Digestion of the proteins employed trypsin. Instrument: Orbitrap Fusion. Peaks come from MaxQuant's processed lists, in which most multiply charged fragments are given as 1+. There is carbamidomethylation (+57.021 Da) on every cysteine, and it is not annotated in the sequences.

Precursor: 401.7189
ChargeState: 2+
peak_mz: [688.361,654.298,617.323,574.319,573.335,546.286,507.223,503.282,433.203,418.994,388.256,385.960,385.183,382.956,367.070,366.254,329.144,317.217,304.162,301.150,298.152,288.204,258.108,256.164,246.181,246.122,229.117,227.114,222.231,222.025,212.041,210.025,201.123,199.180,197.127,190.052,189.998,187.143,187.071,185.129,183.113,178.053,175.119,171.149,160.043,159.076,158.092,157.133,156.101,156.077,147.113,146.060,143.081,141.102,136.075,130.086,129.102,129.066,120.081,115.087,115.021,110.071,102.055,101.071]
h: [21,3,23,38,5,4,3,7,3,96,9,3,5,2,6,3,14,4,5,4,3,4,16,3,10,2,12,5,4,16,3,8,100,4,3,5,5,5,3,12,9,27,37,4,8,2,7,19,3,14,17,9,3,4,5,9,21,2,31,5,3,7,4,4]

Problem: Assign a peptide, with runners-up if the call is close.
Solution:
1. DLADAAVK (near certain, 99%)

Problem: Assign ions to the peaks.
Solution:
- y1-H2O, 129.10
- y1-NH3, 130.09
- y1, 147.11
- a2, 201.12
- b2, 229.12
- y2, 246.18
- internal ADA, 258.11
- y3, 317.22
- internal ADAA, 329.14
- y4, 388.26
- y5, 503.28
- y6, 574.32

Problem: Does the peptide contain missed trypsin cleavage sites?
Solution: No missed cleavages.

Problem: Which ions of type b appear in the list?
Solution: b2.

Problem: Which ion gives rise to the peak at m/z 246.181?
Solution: Ion y2 is the peak at m/z 246.181: the last 2 residues (VK), charge 1+.

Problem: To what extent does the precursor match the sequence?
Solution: The m/z should be 401.7189 in theory, so the error is 0.0 ppm.